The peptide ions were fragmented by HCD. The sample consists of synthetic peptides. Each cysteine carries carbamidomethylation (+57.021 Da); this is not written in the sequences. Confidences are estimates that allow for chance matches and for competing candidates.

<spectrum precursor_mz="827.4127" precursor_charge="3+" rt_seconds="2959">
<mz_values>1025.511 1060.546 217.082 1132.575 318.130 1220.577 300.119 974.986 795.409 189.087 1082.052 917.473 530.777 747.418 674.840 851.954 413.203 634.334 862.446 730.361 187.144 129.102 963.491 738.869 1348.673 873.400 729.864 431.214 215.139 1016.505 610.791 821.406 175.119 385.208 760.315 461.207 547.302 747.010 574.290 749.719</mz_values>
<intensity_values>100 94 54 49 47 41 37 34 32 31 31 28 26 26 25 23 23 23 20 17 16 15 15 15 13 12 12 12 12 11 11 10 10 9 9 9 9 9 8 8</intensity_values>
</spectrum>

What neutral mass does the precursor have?
2479.216 Da, found by subtracting 1.00728 from the m/z and multiplying the difference by 3.

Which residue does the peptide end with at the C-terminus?
Arginine, i.e. R.

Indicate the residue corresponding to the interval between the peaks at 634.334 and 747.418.
Subtraction gives 113.084, which matches the residue mass of leucine or isoleucine (L/I) (113.084).

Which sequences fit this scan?
1. SETITDMLLQKCPTDLSCVIR (confident)

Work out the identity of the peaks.
175.119,y1
187.144,int(TI-CO)
189.087,a2
215.139,int(TI)
217.082,b2
300.119,b3-H2O
318.130,b3
413.203,b4-H2O
431.214,b4
461.207,int(ITDM)
530.777,y9^2+
547.302,y4
610.791,y10^2+
634.334,y5
674.840,y11^2+
729.864,y12-H2O^2+
730.361,y12-NH3^2+
738.869,y12^2+
747.418,y6
760.315,b7-H2O
795.409,y13^2+
821.406,precursor-H2O^3+
851.954,y14^2+
862.446,y7
873.400,b8-H2O
917.473,y15^2+
963.491,y8
974.986,y16^2+
1016.505,y17-H2O^2+
1025.511,y17^2+
1060.546,y9
1082.052,y18^2+
1220.577,y10
1348.673,y11